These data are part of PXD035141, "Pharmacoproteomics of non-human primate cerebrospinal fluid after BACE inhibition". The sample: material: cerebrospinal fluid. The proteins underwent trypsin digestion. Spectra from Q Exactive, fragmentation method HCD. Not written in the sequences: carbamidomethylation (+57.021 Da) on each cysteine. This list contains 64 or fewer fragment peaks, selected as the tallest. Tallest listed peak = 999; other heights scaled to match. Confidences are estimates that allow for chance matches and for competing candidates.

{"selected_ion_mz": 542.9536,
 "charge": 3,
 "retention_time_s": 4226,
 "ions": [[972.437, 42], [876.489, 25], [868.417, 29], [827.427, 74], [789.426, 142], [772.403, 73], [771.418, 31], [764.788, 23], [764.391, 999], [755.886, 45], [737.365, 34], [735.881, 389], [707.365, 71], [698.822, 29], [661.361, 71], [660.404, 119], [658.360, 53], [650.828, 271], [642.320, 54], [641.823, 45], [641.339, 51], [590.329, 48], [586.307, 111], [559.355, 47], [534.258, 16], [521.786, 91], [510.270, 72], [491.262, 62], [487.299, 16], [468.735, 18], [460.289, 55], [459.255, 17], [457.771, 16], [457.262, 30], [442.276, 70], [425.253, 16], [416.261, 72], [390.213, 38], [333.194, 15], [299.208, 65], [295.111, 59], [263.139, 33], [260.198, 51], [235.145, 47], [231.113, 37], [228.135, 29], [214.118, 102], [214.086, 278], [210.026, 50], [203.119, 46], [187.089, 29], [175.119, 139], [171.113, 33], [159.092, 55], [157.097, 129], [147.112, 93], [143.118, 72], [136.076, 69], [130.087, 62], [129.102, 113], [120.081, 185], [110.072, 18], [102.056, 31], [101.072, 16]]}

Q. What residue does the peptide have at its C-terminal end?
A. Residue: arginine (R).

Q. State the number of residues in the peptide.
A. Residues: 15.

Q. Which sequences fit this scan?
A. VGGLEEERESVGPLR (0.99)

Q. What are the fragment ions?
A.
764.391 → y14++
735.881 → y13++
650.828 → y11++
175.119 → y1
157.097 → b2
129.102 → a2
586.307 → y10++
214.118 → b3
521.786 → y9++
143.118 → internal GL-CO
707.365 → y12++
442.276 → y4
642.320 → y11-NH3++
641.823 → y11-H2O++
171.113 → internal GL
102.056 → immonium E
457.262 → y8++
228.135 → internal GGL
425.253 → y4-NH3

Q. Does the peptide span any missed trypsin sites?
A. Yes, 1: after R8.

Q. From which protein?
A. Amyloid beta precursor like protein 2 (APLP2, F7FJ69), residues 630 to 644; number of other genes with the same peptide: 1.

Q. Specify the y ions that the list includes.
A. y1, y4, y8, y9, y10, y11, y12, y13 and y14.

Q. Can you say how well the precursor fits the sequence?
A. That is an error of +1.0 ppm, since the calculated m/z is 542.9530.